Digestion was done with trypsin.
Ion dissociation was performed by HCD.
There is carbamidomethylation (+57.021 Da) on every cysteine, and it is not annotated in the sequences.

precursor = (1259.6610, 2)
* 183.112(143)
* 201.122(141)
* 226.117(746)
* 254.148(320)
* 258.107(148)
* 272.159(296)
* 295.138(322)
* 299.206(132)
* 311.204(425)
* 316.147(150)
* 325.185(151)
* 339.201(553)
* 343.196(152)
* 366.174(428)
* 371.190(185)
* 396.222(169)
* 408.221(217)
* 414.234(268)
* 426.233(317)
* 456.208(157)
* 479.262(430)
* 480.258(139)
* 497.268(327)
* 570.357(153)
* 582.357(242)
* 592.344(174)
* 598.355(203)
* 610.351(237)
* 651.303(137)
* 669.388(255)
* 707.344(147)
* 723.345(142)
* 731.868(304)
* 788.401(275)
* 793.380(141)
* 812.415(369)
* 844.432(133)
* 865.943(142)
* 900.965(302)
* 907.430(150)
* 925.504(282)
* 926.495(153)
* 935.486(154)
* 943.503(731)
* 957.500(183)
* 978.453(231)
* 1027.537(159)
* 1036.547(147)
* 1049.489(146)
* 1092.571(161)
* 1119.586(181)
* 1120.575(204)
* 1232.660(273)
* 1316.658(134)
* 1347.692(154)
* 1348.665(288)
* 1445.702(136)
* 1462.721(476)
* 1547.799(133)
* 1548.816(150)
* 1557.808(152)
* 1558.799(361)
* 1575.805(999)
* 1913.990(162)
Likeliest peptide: KVADALANAAGHLDDLPGALSALSDL, probability 0.99
Explained intensity: 64% | Bonds covered: 13 of 25 | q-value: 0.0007 | Measured neutral mass: 2517.307 Da | Specificity: one end was not made by the enzyme
Peaks accounted for:
183.11	internal-LS-18
201.12	internal-LS
226.12	internal-PGA
254.15	internal-ALS-18
258.11	internal-ADA
272.16	internal-ALS
299.21	b3
316.15	y3-18
339.20	internal-LPGA
343.20	internal-ALSA
366.17	internal-HLD
371.19	internal-ADAL
396.22	b4-18
414.23	b4
426.23	internal-PGALS
497.27	internal-PGALSA
570.36	a6
598.36	b6
669.39	b7
723.35	b15-17^2
731.87	b15^2
788.40	b16^2
900.97	b19^2
925.50	b10
943.50	y10
957.50	b20^2
1027.54	b22-18^2
1036.55	b22^2
1119.59	b12
1232.66	b13
1347.69	b14
1445.70	b15-17
1462.72	b15
1547.80	a16
1557.81	b16-18
1575.81	b16
1913.99	b20